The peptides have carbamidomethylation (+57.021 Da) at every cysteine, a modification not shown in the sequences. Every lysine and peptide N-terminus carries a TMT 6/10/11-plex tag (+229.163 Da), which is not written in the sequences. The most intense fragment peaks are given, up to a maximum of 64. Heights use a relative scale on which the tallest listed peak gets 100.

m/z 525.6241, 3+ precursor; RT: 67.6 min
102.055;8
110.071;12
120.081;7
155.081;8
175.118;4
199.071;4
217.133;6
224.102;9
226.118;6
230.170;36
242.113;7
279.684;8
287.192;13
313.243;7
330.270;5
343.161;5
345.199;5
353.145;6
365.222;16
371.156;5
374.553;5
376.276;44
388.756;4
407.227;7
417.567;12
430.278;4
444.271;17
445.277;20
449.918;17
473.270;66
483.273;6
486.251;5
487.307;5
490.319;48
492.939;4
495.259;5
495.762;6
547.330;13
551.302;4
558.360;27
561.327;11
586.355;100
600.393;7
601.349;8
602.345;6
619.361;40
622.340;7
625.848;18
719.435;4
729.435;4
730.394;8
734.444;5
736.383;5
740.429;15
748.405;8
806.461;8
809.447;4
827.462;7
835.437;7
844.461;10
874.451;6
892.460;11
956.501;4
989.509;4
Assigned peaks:
- 102.055: imm E
- 155.081: int. PG
- 224.102: int. PGS-H2O
- 230.170: cleaved tag
- 242.113: int. PGS
- 287.192: b1
- 371.156: int. PGSE
- 376.276: y1
- 445.277: a2
- 473.270: b2
- 486.251: y7-H2O^2+
- 490.319: y2
- 495.259: y7^2+
- 558.360: a3
- 586.355: b3
- 601.349: y3-H2O
- 619.361: y3
- 730.394: y4-H2O
- 740.429: b5
- 748.405: y4
- 809.447: b6-H2O
- 827.462: b6
- 835.437: y5
- 874.451: y6-H2O
- 892.460: y6
- 956.501: b7
- 989.509: y7
What it could be:
1. GWIPGSEENK (confidence 99%)
PTMs: only the fixed ones; Molecular formula: C65[13C]8H113N15[15N]2O21; Calculated mass: 1573.8506 Da; Error: -0.1 ppm; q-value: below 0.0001; Protein: C2 domain-containing protein (MYOF, A0ABI7XJ63); Species: Felis catus; Measured neutral mass: 1573.850 Da; Order not shown by the fragments: none

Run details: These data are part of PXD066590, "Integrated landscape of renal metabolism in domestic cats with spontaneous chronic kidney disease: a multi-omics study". The sample was prepared from Felis catus. The sample: material: kidney medulla. Protein digestion was performed with trypsin. MS instrument: Orbitrap Fusion Lumos.